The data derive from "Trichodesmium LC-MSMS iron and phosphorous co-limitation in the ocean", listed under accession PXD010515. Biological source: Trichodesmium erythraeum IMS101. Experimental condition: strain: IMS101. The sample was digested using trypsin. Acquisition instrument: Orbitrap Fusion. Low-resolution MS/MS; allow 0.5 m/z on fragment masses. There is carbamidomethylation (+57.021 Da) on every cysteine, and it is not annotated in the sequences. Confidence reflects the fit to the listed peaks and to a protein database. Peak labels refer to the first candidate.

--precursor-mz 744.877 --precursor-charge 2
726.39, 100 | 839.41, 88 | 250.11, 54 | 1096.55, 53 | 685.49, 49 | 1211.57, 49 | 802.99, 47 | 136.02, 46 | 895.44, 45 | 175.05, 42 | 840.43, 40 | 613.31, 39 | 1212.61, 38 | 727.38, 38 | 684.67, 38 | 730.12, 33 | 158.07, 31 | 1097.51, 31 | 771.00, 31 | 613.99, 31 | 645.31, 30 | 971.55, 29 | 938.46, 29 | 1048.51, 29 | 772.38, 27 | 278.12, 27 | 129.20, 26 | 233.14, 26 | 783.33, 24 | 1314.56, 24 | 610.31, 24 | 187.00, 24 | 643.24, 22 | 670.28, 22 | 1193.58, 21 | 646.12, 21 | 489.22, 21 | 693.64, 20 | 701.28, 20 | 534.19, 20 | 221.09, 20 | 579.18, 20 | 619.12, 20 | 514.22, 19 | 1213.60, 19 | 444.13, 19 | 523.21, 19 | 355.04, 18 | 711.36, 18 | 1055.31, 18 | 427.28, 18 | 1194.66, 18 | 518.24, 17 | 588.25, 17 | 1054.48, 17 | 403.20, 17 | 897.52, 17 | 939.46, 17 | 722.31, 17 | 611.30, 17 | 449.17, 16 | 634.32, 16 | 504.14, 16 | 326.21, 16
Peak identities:
| m/z | ion |
|---|---|
| 175.05 | y1 |
| 427.28 | y3 |
| 514.22 | y4 |
| 613.31 | y5 |
| 726.39 | y6 |
| 839.41 | y7 |
| 938.46 | y8 |
| 1096.55 | y10 |
| 1211.57 | y11 |
| 278.12 | b2 |
| 1314.56 | b12 |
| 158.07 | y1-NH3 |
| 1193.58 | y11-H2O |
| 534.19 | b5-NH3 |
| 250.11 | a2 |
| 523.21 | a5 |
| 136.02 | immonium Y |
| 727.38 | y6 iso1 |
| 840.43 | y7 iso1 |
| 939.46 | y8 iso1 |
| 1097.51 | y10 iso1 |
| 1194.66 | y11-H2O iso1 |
| 1212.61 | y11 iso1 |
Proposed peptide: NYDGTVIIVSHDR - confident
PTMs: none | Elemental formula: C64H101N19O22 | Calculated monoisotopic mass: 1487.7369 Da | Explained intensity: 47% | Bond coverage: 9 of 12 | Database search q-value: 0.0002 | Protein match: ABC transporter related (Tery_3394, Q10Z29) | Protein's organism: Trichodesmium erythraeum